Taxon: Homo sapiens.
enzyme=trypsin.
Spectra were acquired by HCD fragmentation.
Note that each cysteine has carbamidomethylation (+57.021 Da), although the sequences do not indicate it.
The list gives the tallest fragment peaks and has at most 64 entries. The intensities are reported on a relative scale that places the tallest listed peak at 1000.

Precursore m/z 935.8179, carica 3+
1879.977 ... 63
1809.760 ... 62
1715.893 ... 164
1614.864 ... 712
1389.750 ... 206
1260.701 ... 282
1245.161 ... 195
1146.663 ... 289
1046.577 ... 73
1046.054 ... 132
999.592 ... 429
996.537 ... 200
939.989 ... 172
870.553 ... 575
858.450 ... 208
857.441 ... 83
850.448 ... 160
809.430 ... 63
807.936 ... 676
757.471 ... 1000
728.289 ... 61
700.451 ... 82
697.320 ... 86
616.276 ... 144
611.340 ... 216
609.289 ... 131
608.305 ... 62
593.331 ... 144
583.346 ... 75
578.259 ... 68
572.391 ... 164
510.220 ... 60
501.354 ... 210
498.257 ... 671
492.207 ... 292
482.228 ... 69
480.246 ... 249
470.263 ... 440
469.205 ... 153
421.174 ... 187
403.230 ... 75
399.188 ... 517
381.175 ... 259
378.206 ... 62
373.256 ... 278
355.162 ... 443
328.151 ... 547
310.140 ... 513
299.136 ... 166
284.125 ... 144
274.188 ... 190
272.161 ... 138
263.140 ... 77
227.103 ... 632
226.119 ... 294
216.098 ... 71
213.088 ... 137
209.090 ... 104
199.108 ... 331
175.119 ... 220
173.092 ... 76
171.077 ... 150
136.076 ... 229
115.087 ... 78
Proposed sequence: TSQPETAVIYTPQENFEIGQAKVVR 99%
Elemental formula: C124H197N33O41; Calculated monoisotopic mass: 2804.4345 Da; Matched intensity: 79%; From protein: Transketolase-like protein 2 (TKTL2, Q9H0I9); Protein positions: 476-500
Ion assignments: 175.119 y1 | 274.188 y2 | 373.256 y3 | 501.354 y4 | 572.391 y5 | 700.451 y6 | 757.471 y7 | 870.553 y8 | 999.592 y9 | 1146.663 y10 | 1260.701 y11 | 1389.750 y12 | 1614.864 y14 | 807.936 y14(2+) | 1715.893 y15 | 858.450 y15(2+) | 939.989 y16(2+) | 996.537 y17(2+) | 1046.054 y18(2+) | 1245.161 y22(2+) | 171.077 b2-18 | 299.136 b3-18 | 697.320 b7-18 | 173.092 internal-TA | 199.108 internal-TP | 209.090 internal-PE-18 | 216.098 internal-SQ | 226.119 internal-QP | 227.103 internal-PE | 272.161 internal-TAV | 310.140 internal-PET-18 | 328.151 internal-PET | 355.162 internal-QPE | 378.206 internal-IYT | 399.188 internal-PETA | 469.205 internal-PQEN | 498.257 internal-PETAV | 611.340 internal-PETAVI | 616.276 internal-PQENF | 136.076 Y immonium